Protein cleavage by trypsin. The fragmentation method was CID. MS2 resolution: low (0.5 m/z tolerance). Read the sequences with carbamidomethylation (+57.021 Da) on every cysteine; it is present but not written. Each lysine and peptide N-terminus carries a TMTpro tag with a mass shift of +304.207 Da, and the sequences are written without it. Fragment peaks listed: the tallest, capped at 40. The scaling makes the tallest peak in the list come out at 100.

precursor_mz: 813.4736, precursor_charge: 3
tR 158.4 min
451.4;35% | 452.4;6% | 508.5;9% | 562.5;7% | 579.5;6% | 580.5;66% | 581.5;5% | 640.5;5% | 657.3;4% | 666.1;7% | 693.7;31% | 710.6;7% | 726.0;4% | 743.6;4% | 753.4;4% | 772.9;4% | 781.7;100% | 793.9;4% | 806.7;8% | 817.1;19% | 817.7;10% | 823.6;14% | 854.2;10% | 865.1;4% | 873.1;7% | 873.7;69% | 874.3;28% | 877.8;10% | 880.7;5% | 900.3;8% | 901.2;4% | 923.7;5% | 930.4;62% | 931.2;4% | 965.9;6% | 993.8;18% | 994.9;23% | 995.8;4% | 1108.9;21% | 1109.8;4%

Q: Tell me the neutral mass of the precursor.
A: The calculation (m/z − 1.00728) × 3 returns 2437.399 Da.

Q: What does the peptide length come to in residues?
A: 16 residues.

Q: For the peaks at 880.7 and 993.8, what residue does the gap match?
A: The difference is 113.1, which corresponds to leucine or isoleucine (L/I), residue mass 113.1.

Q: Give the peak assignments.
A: 451.4 y(1) +K, 580.5 y(2) +E, 693.7 y(3) +L, 806.7 y(4) +L, 877.8 y(5) +A, 666.1 y(9)²⁺, 710.6 b(3) +EYL, 823.6 b(4) +I, 880.7 b(5) +G, 993.8 b(6) +L, 1108.9 b(7) +D, 781.7 b(11)²⁺, 817.1 b(12)²⁺ +A, 873.7 b(13)²⁺ +L, 930.4 b(14)²⁺ +L, 994.9 b(15)²⁺ +E, 562.5 y(2)-H2O, 579.5 b(2)-H2O, 452.4 y(1) M+1, 581.5 y(2) M+1, 1109.8 b(7) M+1

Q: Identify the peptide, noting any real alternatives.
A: EYLIGLDPENLALLEK (0.99)

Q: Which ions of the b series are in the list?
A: b3, b4, b5, b6, b7, b11, b12, b13, b14 and b15.

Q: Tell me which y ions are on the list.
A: y1, y2, y3, y4, y5 and y9.

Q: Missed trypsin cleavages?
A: Zero missed sites.